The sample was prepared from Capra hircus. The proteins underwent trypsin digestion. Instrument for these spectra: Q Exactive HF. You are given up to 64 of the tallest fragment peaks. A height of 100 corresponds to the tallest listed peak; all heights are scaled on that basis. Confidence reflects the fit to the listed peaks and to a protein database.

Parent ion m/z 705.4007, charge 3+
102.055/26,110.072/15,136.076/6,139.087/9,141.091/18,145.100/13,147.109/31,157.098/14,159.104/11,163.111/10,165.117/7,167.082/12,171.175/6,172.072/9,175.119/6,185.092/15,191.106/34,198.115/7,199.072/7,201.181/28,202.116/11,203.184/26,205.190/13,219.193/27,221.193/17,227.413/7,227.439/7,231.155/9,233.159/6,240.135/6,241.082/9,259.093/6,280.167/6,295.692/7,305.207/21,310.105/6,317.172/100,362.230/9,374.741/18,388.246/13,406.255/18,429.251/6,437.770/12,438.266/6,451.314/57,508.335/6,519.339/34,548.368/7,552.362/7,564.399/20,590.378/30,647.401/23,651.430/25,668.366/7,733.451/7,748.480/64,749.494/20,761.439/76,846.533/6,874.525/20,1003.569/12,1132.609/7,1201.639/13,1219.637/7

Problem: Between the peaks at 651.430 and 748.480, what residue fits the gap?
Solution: The distance between the peaks is 97.050, which fits the residue mass of proline (P), 97.053.

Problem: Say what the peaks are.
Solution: 451.314: y1+, 564.399: y2+, 651.430: y3+, 748.480: y4+, 374.741: y4++, 406.255: b1+, 519.339: b2+, 590.378: b3+, 647.401: b4+, 761.439: b5+, 874.525: b6+, 1003.569: b7+, 1132.609: b8+, 1219.637: b9+, 668.366: y9-H2O++, 1201.639: b9-H2O+, 846.533: a6+, 102.055: imm(E)

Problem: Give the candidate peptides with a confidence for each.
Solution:
1. (+304.21)-TLAGNLEESFPSLK(+304.21) (99%)

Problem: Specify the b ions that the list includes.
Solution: b1, b2, b3, b4, b5, b6, b7, b8 and b9.